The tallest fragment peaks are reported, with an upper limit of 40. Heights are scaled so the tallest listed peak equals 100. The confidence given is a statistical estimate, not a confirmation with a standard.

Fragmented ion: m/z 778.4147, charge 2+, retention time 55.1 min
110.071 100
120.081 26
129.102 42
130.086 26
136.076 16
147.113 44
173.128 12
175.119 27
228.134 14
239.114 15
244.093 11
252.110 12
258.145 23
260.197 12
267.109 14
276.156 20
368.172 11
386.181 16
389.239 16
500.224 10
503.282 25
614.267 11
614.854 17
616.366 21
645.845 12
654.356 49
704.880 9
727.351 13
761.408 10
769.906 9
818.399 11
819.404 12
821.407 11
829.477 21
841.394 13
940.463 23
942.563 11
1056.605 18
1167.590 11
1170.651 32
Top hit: FTHNNINVLNLEK, very high
Elemental formula: C69H110N20O21
Monoisotopic mass: 1554.8154 Da
Share of listed intensity explained: 81%
Bond coverage: 12 of 12
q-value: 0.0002
Neutral mass: 1554.815 Da
Order taken from the database: none
Peak assignments: Imm-H = 110.071; y_11(2+) = 654.356; y_1 = 147.113; y_1-H2O = 129.102; y_10 = 1170.651; y_1-NH3 = 130.086; Imm-F = 120.081; y_4 = 503.282; b_8 = 940.463; y_2-H2O = 258.145; y_7 = 829.477; y_5 = 616.366; y_2 = 276.156; y_9 = 1056.605; b_3 = 386.181; y_3 = 389.239; int. TH = 239.114; int. NI = 228.134; b_7 = 841.394; b_6 = 727.351; y_11-NH3(2+) = 645.845; int. HN = 252.110; b_3-H2O = 368.172; b_5 = 614.267; b_10 = 1167.590; y_8 = 942.563; b_4 = 500.224; y_12(2+) = 704.880; prec-NH3(2+) = 769.906

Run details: Protease used: trypsin. MS2 spectra: HCD, acquired on Orbitrap Exploris 480.